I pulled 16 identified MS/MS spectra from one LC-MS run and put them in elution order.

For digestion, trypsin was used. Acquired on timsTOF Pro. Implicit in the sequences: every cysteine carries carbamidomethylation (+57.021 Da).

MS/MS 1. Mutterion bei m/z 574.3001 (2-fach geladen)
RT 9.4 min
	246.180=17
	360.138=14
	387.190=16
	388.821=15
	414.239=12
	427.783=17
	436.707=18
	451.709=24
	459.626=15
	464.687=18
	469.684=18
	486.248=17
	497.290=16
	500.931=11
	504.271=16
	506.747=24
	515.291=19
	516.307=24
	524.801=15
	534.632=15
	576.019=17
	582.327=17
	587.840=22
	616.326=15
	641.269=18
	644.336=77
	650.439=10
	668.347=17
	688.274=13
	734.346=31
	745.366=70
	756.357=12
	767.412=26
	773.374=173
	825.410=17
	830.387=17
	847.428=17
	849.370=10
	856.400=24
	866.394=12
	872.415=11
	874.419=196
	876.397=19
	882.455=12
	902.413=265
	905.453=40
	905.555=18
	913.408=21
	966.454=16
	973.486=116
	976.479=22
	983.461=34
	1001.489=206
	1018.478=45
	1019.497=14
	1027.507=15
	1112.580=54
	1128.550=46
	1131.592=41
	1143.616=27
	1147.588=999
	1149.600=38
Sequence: SRGITEEEVK
Chance of being right: 0.99
Modifications: none | Chemical formula: C47H82N14O19 | Error: -2.1 ppm | Observed mass: 1146.586 Da
Fragment annotation: precursor 1147.59 | b8 902.41 | b9 1001.49 | a8 874.42 | b7 773.37 | a9 973.49 | b6 644.34 | b9-18 983.46 | y6 734.35 | b8(2+) 451.71 | b5 515.29 | y4-18 486.25 | y7 847.43 | y2 246.18 | y4 504.27 | b7(2+) 387.19 | b5-18 497.29 | int. TEE 360.14 | b7-17 756.36 | b4 414.24

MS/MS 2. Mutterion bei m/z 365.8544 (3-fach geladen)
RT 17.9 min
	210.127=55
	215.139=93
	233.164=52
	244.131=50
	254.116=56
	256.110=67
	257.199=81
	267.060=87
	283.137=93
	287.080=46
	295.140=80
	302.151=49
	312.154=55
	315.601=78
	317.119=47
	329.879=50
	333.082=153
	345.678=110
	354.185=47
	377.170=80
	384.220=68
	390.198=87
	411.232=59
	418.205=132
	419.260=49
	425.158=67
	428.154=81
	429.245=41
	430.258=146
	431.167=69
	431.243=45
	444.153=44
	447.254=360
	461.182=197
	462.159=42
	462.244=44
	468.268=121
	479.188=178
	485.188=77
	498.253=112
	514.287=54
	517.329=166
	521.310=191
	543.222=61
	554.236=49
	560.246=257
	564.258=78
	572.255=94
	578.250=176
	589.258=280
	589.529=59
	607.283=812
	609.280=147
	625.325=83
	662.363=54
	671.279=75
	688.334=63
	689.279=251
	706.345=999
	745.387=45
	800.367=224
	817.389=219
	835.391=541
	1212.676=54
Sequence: FLEVCGDKK
Chance of being right: 0.99
Modifications: only the fixed ones | Chemical formula: C48H78N12O15S | Error: -1.5 ppm | Observed mass: 1094.541 Da
Fragment annotation: y6 706.35 | y5 607.28 | y7 835.39 | y4 447.25 | y7-18 817.39 | int. CGD 333.08 | y7(2+) 418.21 | b3 390.20 | y5-18(2+) 295.14 | y6-18 688.33 | a2 233.16 | y4-18 429.25

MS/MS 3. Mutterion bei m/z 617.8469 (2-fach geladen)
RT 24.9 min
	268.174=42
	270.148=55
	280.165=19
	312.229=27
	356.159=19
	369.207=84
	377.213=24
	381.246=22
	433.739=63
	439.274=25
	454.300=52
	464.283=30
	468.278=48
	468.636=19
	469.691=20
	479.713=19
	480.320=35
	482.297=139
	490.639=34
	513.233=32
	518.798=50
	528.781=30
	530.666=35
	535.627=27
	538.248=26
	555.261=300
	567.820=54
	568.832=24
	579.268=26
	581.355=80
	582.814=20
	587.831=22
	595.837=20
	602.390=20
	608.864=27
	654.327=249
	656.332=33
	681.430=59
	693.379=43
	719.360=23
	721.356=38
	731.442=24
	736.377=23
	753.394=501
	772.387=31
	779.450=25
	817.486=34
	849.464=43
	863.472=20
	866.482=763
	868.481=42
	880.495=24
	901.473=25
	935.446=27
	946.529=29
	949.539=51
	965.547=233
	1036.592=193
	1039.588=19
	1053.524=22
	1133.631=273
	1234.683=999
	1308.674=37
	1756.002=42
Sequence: TPAVLVVHENR
Chance of being right: 0.99
Modifications: none | Chemical formula: C54H91N17O16 | Error: -3.0 ppm | Observed mass: 1233.679 Da
Fragment annotation: precursor 1234.68 | y7 866.48 | y6 753.39 | y4 555.26 | y10 1133.63 | y5 654.33 | y8 965.55 | y9 1036.59 | b5 482.30 | b4 369.21 | b6 581.36 | y7(2+) 433.74 | b3 270.15 | a5 454.30 | y9(2+) 518.80 | y7-17 849.46 | b8 817.49 | b5-18 464.28 | b9 946.53 | y6-17 736.38 | int. PAVL 381.25

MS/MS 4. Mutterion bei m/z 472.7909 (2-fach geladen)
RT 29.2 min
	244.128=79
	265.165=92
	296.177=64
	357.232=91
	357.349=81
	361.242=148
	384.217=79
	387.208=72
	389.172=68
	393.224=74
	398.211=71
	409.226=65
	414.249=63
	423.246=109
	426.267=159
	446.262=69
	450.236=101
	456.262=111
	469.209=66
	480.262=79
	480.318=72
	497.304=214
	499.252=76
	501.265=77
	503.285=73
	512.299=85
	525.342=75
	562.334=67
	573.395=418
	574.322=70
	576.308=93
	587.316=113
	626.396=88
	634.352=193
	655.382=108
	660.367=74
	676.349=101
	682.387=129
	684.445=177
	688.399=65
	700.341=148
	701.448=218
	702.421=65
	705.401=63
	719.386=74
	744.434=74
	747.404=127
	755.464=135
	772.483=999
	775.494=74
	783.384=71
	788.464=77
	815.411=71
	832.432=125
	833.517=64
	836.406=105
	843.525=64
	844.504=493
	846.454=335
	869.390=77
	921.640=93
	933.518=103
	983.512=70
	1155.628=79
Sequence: TAAQLVLTK
Chance of being right: 0.99
Modifications: none | Chemical formula: C42H77N11O13 | Error: -3.2 ppm | Observed mass: 943.567 Da
Fragment annotation: y7 772.48 | y5 573.40 | y6 701.45 | y3 361.24 | y7-17 755.46 | b3 244.13 | y8 843.53

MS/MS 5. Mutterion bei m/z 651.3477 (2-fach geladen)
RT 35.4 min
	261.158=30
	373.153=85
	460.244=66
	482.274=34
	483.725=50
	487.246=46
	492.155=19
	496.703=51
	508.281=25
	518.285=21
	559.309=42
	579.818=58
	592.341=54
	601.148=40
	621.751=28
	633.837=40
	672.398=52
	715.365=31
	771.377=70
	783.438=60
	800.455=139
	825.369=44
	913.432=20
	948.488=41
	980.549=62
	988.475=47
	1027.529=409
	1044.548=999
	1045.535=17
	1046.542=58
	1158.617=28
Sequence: GSIPM(+15.99)QLVQANK
Chance of being right: 0.99
Modifications: oxidation on M5 | Chemical formula: C55H96N16O18S | Error: -0.1 ppm | Observed mass: 1300.681 Da
Fragment annotation: y9 1044.55 | y9-17 1027.53 | y7 800.46 | int. PM(+15.99)Q 373.15 | y4 460.24 | y9-64 980.55 | y7-17 783.44 | y6 672.40 | y5 559.31 | y2 261.16

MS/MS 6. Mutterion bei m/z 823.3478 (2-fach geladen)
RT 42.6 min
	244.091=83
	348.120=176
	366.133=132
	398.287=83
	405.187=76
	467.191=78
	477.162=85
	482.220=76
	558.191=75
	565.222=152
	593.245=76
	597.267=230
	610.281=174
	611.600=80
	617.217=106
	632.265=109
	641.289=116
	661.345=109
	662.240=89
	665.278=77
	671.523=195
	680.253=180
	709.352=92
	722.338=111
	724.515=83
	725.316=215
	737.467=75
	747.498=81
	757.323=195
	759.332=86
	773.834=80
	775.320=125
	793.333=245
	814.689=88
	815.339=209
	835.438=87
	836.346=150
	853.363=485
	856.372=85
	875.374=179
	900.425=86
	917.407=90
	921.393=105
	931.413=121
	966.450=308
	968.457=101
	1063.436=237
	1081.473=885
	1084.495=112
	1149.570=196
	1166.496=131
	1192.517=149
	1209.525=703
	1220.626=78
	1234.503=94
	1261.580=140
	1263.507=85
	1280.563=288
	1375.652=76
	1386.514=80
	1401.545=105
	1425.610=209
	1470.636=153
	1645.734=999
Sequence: DSYAQDLQDQYGDK
Chance of being right: 0.99
Modifications: none | Chemical formula: C69H100N18O29 | Error: -5.7 ppm | Observed mass: 1644.681 Da
Fragment annotation: y9 1081.47 | y10 1209.53 | y7 853.36 | y8 966.45 | y11 1280.56 | b7 793.33 | y6 725.32 | y12-18 1425.61 | y13-17(2+) 757.32 | b6 680.25 | b3-18 348.12 | y5 610.28 | b5 565.22 | y7-17 836.35 | y10-17 1192.52 | b3 366.13 | b7-18 775.32 | b8 921.39 | b6-18 662.24 | int. QD 244.09 | y4 482.22 | y5-17 593.25

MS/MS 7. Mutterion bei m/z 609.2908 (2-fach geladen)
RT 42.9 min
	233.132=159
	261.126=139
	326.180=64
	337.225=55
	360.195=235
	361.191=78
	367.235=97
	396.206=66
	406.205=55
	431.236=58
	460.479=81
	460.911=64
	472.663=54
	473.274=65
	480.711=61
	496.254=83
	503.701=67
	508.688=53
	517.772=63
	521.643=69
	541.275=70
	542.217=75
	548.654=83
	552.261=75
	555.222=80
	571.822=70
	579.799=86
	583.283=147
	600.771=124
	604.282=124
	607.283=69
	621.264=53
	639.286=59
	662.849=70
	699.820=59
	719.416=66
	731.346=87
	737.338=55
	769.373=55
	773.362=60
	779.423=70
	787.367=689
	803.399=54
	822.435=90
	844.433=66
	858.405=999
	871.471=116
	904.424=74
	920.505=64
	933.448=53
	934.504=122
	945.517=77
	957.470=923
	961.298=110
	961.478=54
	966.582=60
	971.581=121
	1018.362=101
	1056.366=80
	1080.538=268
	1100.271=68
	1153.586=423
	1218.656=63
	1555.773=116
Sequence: M(+15.99)IVAGFSAYSR
Chance of being right: 0.90
Modifications: oxidation on M1 | Chemical formula: C54H84N14O16S | Error: -19.7 ppm | Observed mass: 1216.567 Da
Fragment annotation: y8 858.41 | y9 957.47 | y7 787.37 | b3 360.20 | a2 233.13 | y5 583.28 | b2 261.13 | b4-64 367.24 | y4 496.25 | b4 431.24 | y7-18 769.37

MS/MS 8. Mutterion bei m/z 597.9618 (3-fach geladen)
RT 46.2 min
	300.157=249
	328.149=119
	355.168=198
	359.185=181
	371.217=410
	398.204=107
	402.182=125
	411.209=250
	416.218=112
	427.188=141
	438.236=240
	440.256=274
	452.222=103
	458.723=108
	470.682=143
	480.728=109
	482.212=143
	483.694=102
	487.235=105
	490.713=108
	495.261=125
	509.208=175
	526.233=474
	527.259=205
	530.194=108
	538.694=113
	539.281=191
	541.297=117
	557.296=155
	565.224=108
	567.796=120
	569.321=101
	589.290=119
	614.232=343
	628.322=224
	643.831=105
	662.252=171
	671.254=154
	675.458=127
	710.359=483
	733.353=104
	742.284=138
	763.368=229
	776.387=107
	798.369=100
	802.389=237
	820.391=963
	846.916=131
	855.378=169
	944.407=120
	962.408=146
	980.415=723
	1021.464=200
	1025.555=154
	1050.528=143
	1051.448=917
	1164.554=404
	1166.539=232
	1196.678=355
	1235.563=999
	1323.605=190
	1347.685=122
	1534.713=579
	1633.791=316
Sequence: TGVDALAIACGTSHGAYK
Chance of being right: 0.99
Modifications: only the fixed ones | Chemical formula: C76H122N22O26S | Error: +0.8 ppm | Observed mass: 1790.864 Da
Fragment annotation: y12 1235.56 | y8 820.39 | y10 1051.45 | y9 980.42 | y15 1534.71 | y14(2+) 710.36 | y10(2+) 526.23 | y11 1164.55 | y16 1633.79 | y4 438.24 | y8-18 802.39 | y7 763.37 | b7 628.32 | b4-18 355.17 | b6-18 539.28 | b6 557.30 | y9-18 962.41 | y9-17(2+) 482.21 | y8-17(2+) 402.18 | y9(2+) 490.71

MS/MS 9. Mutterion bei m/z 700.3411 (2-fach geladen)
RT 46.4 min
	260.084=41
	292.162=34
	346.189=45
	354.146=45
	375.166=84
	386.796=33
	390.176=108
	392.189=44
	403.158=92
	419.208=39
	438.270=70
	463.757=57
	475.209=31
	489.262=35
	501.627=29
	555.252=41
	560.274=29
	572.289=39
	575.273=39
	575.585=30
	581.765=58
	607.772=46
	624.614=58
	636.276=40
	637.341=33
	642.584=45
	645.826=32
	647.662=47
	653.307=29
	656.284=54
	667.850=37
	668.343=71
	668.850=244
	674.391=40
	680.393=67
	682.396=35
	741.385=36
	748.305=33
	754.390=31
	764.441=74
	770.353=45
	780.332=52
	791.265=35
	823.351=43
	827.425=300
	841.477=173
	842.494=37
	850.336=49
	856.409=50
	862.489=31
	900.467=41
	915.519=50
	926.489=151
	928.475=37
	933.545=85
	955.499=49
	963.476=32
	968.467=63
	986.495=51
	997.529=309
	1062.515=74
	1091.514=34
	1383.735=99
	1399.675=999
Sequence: (-17.03)-QAGYAVM(+15.99)EIYKK
Chance of being right: 0.90
Modifications: cyclisation to pyroglutamate on the N-terminus and oxidation on M7 | Chemical formula: C64H98N14O19S | Error: -12.6 ppm | Observed mass: 1398.668 Da
Fragment annotation: precursor 1399.68 | y8 997.53 | y6 827.43 | y7 926.49 | b4 403.16 | a4 375.17 | precursor-64(2+) 668.34 | y3 438.27 | y5 680.39 | y7(2+) 463.76 | b6-18 555.25 | y9-17(2+) 572.29

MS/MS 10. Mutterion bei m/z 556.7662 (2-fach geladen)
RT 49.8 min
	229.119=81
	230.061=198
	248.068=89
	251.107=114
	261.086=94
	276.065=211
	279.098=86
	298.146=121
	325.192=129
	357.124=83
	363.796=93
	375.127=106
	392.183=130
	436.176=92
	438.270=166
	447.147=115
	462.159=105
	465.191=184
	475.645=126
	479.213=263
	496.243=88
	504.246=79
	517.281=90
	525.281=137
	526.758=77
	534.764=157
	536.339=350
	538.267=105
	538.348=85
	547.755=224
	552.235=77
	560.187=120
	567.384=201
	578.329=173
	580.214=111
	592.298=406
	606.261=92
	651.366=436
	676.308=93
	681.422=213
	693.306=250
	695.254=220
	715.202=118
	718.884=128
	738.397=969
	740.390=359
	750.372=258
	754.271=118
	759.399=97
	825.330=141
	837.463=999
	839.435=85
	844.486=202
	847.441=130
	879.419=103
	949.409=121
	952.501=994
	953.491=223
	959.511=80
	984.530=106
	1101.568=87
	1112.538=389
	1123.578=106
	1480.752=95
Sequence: CDVSDYLIK
Chance of being right: 0.99
Modifications: only the fixed ones | Chemical formula: C48H77N11O17S | Error: -3.7 ppm | Observed mass: 1111.518 Da
Fragment annotation: y7 837.46 | y8 952.50 | y6 738.40 | y5 651.37 | y4 536.34 | int. SDYL 479.21 | precursor-18(2+) 547.76 | b2 276.07 | int. VSDY 465.19 | b3 375.13 | b4 462.16 | a2 248.07 | b3-18 357.12

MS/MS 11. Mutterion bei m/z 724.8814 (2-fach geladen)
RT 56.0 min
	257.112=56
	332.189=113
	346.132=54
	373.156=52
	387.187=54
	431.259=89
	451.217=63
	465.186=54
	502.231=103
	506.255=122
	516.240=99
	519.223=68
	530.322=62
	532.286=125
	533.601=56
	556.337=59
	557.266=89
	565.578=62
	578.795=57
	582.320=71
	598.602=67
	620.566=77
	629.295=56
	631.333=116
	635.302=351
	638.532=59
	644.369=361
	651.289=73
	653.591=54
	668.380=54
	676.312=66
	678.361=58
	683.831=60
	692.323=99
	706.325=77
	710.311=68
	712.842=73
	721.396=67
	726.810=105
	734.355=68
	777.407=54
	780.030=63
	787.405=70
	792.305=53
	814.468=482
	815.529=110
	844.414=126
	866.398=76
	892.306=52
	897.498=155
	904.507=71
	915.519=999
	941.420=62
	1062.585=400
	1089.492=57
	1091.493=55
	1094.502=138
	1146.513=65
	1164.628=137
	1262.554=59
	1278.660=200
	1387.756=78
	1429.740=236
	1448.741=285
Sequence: AVDTFTGIGGVVGQK
Chance of being right: 0.99
Modifications: none | Chemical formula: C64H105N17O21 | Error: -13.0 ppm | Observed mass: 1447.748 Da
Fragment annotation: y10 915.52 | y9 814.47 | y11 1062.59 | y7 644.37 | b6 635.30 | y13 1278.66 | y10-18 897.50 | b9-18 844.41 | y13-17(2+) 631.33 | y3 332.19 | b5-18 516.24 | b7 692.32 | y4 431.26 | y12(2+) 582.32 | b8-18 787.41 | y5 530.32 | b4 387.19

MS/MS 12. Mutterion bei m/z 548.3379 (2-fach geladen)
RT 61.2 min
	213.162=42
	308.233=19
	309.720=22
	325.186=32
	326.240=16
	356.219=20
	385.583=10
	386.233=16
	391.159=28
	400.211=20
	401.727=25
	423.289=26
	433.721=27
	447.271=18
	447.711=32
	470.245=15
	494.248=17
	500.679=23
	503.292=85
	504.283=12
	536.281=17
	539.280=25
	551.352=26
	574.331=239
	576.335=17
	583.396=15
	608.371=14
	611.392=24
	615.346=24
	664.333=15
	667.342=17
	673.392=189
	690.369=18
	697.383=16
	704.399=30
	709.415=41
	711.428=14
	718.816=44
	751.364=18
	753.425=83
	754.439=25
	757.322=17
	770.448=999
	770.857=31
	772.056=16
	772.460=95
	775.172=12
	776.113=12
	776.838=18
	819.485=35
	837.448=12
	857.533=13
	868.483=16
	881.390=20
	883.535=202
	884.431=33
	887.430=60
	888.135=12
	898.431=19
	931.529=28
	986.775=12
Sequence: IVIPVAGLGTR
Chance of being right: 0.90
Modifications: none | Chemical formula: C50H90N14O13 | Error: -18.2 ppm | Observed mass: 1094.661 Da
Fragment annotation: y8 770.45 | y6 574.33 | y9 883.54 | y7 673.39 | y5 503.29 | y8-17 753.43 | b2 213.16 | int. PVAG 325.19 | b4 423.29 | b3-18 308.23 | b3 326.24

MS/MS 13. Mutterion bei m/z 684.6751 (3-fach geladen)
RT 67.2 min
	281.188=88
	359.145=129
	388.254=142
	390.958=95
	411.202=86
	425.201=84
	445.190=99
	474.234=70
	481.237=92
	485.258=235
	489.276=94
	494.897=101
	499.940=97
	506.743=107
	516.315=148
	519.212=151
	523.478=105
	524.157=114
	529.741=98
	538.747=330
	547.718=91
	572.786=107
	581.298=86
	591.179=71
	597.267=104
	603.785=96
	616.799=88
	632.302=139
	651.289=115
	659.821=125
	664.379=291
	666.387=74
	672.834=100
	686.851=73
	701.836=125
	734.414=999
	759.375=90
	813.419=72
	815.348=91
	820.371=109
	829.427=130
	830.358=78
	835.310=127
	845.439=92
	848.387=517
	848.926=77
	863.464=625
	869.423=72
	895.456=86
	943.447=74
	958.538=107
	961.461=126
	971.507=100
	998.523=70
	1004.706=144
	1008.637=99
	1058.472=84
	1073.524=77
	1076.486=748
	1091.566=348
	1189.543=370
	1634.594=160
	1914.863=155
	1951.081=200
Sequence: LKQDM(+15.99)DTLDLEAFQAGLK
Chance of being right: 0.90
Modifications: oxidation on M5 | Chemical formula: C89H146N22O31S | Error: -10.2 ppm | Observed mass: 2051.003 Da
Fragment annotation: y7 734.41 | b9 1076.49 | y8 863.46 | b7 848.39 | y10 1091.57 | b9(2+) 538.75 | y5 516.32 | y4 388.25 | b5 632.30 | b8 961.46 | b11(2+) 659.82 | b11-17(2+) 651.29 | y9-18 958.54 | int. DTLD 445.19 | b9-18(2+) 529.74 | y8-18 845.44 | b8(2+) 481.24 | b9-18 1058.47 | b7-18 830.36 | b8-18 943.45

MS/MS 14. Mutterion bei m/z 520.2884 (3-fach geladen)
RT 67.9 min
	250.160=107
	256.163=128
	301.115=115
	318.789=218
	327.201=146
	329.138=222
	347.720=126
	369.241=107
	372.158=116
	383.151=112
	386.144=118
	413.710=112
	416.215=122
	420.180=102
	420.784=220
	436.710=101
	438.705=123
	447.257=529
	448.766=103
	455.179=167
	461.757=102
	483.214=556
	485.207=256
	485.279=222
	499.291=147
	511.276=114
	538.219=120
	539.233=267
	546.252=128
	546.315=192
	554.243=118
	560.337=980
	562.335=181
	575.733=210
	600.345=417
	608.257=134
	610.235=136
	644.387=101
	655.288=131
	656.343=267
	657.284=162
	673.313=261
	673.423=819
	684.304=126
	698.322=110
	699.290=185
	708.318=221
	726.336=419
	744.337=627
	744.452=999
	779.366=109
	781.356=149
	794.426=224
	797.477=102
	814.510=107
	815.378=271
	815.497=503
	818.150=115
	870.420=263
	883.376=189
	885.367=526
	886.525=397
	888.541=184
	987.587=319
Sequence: VNDAATTAAAIIAASAK
Chance of being right: 0.90
Modifications: none | Chemical formula: C66H115N19O24 | Error: +4.6 ppm | Observed mass: 1557.843 Da
Fragment annotation: y8 744.45 | y6 560.34 | y7 673.42 | y5 447.26 | y9 815.50 | b8-18 726.34 | y10 886.53 | y11 987.59 | b9 815.38 | b7 673.31 | int. AAAI 327.20 | int. AAI 256.16 | int. NDA 301.12 | b4-17 383.15 | y9-18 797.48

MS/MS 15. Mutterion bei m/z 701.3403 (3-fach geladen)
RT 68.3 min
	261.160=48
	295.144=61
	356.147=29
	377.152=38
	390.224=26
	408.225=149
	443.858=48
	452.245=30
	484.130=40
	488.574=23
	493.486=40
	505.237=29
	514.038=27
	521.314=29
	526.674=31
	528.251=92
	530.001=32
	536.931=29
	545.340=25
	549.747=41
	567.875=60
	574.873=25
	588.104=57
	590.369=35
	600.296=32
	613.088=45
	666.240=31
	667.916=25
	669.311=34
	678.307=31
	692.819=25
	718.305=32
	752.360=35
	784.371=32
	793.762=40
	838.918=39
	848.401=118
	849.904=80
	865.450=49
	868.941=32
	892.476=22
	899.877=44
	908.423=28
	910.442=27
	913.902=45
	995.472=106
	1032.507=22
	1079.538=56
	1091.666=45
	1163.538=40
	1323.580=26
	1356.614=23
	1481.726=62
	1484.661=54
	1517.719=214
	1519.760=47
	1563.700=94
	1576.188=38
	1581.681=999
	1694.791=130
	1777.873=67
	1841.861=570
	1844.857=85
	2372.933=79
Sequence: LFFLPEEM(+15.99)GQYGELREK
Chance of being right: 0.90
Modifications: oxidation on M8 | Chemical formula: C96H144N22O29S | Error: -9.5 ppm | Observed mass: 2100.999 Da
Fragment annotation: y15 1841.86 | y13-64 1517.72 | b3 408.23 | y14 1694.79 | y13-18 1563.70 | y15-64 1777.87 | y9 1079.54 | y12 1484.66 | b2 261.16 | y11-18(2+) 669.31 | y11(2+) 678.31 | b4 521.31 | y4 545.34

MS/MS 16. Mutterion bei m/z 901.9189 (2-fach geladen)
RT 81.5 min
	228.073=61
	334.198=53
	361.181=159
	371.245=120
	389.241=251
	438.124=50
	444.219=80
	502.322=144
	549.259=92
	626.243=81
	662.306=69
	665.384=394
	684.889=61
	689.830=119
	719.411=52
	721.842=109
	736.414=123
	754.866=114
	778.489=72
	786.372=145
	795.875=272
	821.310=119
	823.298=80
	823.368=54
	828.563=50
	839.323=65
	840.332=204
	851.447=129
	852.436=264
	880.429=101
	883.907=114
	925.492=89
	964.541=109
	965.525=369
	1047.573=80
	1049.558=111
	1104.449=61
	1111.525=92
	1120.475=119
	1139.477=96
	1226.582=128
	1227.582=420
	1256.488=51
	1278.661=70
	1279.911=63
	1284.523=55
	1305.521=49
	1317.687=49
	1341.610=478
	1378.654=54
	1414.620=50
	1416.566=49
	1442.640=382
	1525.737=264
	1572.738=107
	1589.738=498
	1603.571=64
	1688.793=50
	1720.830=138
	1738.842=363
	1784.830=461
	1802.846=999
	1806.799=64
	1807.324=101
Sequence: GGVFTDDM(+15.99)IDAYIELK
Chance of being right: 0.99
Modifications: oxidation on M8 | Chemical formula: C80H123N17O28S | Error: -11.7 ppm | Observed mass: 1801.823 Da
Fragment annotation: precursor 1802.85 | y13 1589.74 | y11 1341.61 | y5 665.38 | y13-64 1525.74 | y3 389.24 | b4 361.18 | y13-18(2+) 786.37 | y4 502.32 | y7 851.45 | y10 1226.58 | y6 736.41 | b11-18 1120.48 | b8-18 821.31 | y12(2+) 721.84 | y8 964.54 | y13-17 1572.74 | b5-18 444.22 | y9-64 1047.57 | y11-18(2+) 662.31 | b8 839.32 | y6-17 719.41 | b13 1414.62 | y14 1688.79